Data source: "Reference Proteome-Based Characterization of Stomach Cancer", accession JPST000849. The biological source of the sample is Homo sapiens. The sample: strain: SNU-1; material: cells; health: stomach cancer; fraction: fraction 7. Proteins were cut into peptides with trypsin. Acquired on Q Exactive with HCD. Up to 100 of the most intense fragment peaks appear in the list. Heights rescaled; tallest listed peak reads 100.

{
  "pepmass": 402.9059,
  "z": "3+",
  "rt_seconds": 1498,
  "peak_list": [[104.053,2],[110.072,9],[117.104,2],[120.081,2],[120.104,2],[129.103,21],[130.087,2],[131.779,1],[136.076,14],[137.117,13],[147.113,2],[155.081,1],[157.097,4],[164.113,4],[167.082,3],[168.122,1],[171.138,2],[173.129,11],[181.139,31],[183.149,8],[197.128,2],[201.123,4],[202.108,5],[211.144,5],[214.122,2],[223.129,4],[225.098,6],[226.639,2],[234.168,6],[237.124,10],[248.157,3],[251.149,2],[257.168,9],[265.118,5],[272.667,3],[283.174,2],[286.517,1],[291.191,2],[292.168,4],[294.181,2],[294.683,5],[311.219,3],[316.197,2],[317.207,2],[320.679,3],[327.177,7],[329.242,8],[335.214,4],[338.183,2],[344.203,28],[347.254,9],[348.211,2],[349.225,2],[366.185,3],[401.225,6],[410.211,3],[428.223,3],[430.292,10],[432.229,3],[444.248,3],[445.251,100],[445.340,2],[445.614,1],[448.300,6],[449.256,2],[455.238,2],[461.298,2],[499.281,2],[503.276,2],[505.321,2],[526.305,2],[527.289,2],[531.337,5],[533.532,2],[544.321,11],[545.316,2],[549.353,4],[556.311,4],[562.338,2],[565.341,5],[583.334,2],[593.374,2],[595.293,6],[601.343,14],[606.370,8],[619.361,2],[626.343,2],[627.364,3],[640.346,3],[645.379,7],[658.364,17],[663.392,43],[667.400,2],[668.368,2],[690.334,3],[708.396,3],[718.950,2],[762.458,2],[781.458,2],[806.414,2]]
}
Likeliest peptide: unidentified